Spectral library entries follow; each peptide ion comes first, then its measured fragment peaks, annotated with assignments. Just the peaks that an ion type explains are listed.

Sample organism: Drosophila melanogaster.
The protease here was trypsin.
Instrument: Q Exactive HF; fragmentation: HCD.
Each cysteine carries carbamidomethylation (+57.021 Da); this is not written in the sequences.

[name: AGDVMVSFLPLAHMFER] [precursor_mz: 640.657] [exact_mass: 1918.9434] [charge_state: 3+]
175.119; 346 <y1>
183.149; 657 <int(LP-28)>
187.108; 1520 <int(VS)>
203.122; 1570 <int(VM-28)>
207.113; 1456 <int(SF-28)>
211.144; 324 <int(LP)>
231.117; 679 <int(VM)>
235.108; 1211 <int(SF)>
244.093; 4871 <b3>
282.181; 480 <int(PLA)>
315.167; 2032 <a4>
343.162; 318 <b4>
451.234; 501 <y3>
474.204; 500 <b5>
500.756; 5000 <y8(2+)>
582.273; 392 <y4>
674.347; 442 <y11(2+)>
719.330; 1267 <y5>
790.370; 1444 <y6>
903.455; 616 <y7>
1000.505; 10000 <y8>
1113.587; 1075 <y9>
1347.692; 600 <y11>
$$$$
ID confidence: 99%

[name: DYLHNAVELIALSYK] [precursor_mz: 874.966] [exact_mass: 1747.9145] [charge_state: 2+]
129.102; 4163 <y1-18>
130.086; 1990 <y1-17>
136.076; 8267 <imm. Y>
147.113; 5303 <y1>
171.113; 1158 <int(AV)>
201.122; 1255 <int(LS)>
227.175; 979 <int(LI)>
251.103; 5918 <a2>
279.097; 5068 <b2>
310.175; 5190 <y2>
397.209; 5591 <y3>
471.716; 1656 <b8(2+)>
501.245; 1384 <a4>
510.293; 2236 <y4>
529.240; 3958 <b4>
581.331; 6772 <y5>
643.283; 3960 <b5>
679.380; 6865 <y12(2+)>
694.403; 1552 <y6>
714.326; 3674 <b6>
807.494; 1527 <y7>
813.392; 2328 <b7>
817.447; 1097 <y14(2+)>
936.537; 2133 <y8>
942.438; 5986 <b8>
1035.605; 2129 <y9>
1055.507; 5142 <b9>
1106.641; 5645 <y10>
1168.591; 1887 <b10>
1220.673; 10000 <y11>
1239.638; 2252 <b11>
1357.739; 1606 <y12>
$$$$
ID confidence: 99%

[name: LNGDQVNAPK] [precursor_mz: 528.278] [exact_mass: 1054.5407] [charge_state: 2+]
84.045; 10000 <imm. Q-17>
84.081; 941 <imm. K-17>
86.097; 7267 <imm. L/I>
88.040; 320 <imm. D>
129.102; 874 <y1-18>
130.087; 850 <y1-17>
147.113; 1206 <y1>
211.108; 1157 <b2-17>
226.156; 382 <y2-18>
228.135; 1573 <b2>
244.166; 2930 <y2>
315.203; 905 <y3>
429.245; 926 <y4>
639.349; 431 <y6-17>
656.372; 1045 <y6>
771.394; 382 <y7>
795.364; 4038 <b8-17>
828.424; 2342 <y8>
942.464; 1076 <y9>
$$$$
ID confidence: 99%

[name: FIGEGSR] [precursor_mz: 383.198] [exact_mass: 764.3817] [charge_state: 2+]
60.045; 1652 <imm. S>
84.045; 139 <imm. E-18>
86.097; 5078 <imm. L/I>
120.081; 10000 <imm. F>
158.092; 178 <y1-17>
175.120; 643 <y1>
233.165; 5034 <a2>
261.159; 376 <b2>
302.147; 411 <y3-17>
319.172; 1168 <y3>
448.211; 129 <y4>
505.236; 4478 <y5>
618.318; 147 <y6>
$$$$
ID confidence: 98%